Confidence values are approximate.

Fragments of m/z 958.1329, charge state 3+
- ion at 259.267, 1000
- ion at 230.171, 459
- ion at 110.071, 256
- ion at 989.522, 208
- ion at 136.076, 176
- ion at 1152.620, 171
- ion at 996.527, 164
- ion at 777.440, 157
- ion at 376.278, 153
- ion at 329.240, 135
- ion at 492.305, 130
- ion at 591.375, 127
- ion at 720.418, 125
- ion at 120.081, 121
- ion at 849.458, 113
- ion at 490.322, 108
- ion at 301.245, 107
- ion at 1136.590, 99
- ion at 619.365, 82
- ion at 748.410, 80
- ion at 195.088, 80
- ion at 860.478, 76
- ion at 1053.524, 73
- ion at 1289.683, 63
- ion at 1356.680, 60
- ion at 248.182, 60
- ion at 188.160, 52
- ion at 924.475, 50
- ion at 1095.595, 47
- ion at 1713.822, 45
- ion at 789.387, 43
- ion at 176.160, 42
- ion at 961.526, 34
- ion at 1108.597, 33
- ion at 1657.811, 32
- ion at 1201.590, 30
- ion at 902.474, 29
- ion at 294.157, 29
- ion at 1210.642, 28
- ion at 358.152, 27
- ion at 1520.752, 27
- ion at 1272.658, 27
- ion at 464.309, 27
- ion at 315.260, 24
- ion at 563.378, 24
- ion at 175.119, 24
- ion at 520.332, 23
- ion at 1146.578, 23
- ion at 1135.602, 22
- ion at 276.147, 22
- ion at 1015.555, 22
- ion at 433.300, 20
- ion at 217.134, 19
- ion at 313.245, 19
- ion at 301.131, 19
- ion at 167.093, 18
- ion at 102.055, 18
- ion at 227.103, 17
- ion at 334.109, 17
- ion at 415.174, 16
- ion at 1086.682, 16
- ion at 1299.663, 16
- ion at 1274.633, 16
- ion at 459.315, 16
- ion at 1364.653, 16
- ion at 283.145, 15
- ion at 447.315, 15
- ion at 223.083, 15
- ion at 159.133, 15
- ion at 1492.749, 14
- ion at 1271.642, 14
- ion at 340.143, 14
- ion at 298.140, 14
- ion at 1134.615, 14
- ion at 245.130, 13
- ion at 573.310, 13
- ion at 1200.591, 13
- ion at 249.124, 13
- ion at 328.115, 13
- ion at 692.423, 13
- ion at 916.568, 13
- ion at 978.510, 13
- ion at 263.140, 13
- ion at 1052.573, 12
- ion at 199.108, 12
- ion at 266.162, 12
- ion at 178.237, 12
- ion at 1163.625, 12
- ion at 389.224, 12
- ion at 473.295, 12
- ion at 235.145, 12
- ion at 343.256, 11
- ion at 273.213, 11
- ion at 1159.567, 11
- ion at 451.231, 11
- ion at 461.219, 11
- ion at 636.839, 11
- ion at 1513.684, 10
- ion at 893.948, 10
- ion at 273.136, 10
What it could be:
- (+229.16)-VYVEGM(+15.99)EFYGYHGVFTEENK(+229.16) (0.99)
Modified residues: a TMT 6/10/11-plex tag on the N-terminus, oxidation on M6 and a TMT 6/10/11-plex tag on K20 | Share of listed intensity explained: 66% | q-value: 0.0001 | Source protein: Dihydroneopterin aldolase (folB, P28823) | Location: 4-23 | Protein's organism: Bacillus subtilis | Neutral mass: 2871.377 Da | Order not shown by the fragments: Y9-Y11
What each peak is:
mz,ion
102.055,Imm-E
110.071,Imm-H
120.081,Imm-F
136.076,Imm-Y
167.093,HG-CO internal
195.088,HG internal
230.171,cleaved tag
235.145,YV-CO internal
249.124,FT internal
263.140,YV internal
273.136,YH-CO internal
294.157,HGV internal
301.131,YH internal
301.245,a1
329.240,b1
334.109,EGM(+15.99) internal
358.152,GYH internal
376.278,y1
415.174,GYHG internal
464.309,a2
473.295,y2-NH3
490.322,y2
492.305,b2
563.378,a3
591.375,b3
619.365,y3
692.423,a4
720.418,b4
748.410,y4
777.440,b5
849.458,y5
860.478,b6-CH4SO
924.475,b6
978.510,y6-H2O
989.522,b7-CH4SO
996.527,y6
1053.524,b7
1095.595,y7
1134.615,y8-H2O
1135.602,y8-NH3
1136.590,b8-CH4SO
1152.620,y8
1200.591,b8
1272.658,y9-NH3
1289.683,y9
1299.663,b9-CH4SO
1356.680,b10-CH4SO
1492.749,y11-NH3
1713.822,b13-CH4SO

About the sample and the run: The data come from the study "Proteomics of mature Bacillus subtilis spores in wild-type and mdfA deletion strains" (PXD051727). This one is from Bacillus subtilis PY79. The digestion used trypsin. Instrument = Orbitrap Fusion.